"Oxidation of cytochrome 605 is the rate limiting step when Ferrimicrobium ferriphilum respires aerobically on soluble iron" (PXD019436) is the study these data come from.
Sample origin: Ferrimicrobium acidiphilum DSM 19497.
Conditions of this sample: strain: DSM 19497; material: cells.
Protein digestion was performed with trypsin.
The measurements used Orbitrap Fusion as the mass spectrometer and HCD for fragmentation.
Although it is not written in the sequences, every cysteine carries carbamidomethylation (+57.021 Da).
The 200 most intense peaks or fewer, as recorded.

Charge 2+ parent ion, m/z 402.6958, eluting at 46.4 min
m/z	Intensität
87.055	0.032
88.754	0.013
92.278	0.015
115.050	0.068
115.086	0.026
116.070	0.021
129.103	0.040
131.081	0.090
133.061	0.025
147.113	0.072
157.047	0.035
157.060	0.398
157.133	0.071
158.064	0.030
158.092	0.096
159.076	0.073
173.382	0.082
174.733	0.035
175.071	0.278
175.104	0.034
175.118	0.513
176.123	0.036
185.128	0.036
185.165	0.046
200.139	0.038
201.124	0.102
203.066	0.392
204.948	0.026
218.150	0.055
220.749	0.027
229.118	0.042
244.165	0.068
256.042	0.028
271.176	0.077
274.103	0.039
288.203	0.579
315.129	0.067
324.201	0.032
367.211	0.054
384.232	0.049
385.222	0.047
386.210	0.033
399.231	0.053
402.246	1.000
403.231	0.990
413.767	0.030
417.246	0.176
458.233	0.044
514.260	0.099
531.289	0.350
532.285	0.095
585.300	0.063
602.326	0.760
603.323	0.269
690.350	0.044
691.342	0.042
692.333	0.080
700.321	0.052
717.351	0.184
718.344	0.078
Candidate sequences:
#1 SDANELR 0.99
Precursor mass error: -0.4 ppm
Share of listed intensity explained: 49%
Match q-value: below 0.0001
Protein match: Uncharacterized protein (FEAC_03250, A0A0D8FXF9)
Protein positions: 2-8
Observed mass: 803.377 Da
Annotation:
87.06: imm. N
158.09: y1-NH3
175.07: a2
175.12: y1
176.12: y1 M+1
203.07: b2
271.18: y2-NH3
274.10: b3
288.20: y2
315.13: int ANE
399.23: y3-H2O
417.25: y3
514.26: y4-NH3
531.29: y4
585.30: y5-NH3
602.33: y5
603.32: y5 M+1
700.32: y6-NH3
717.35: y6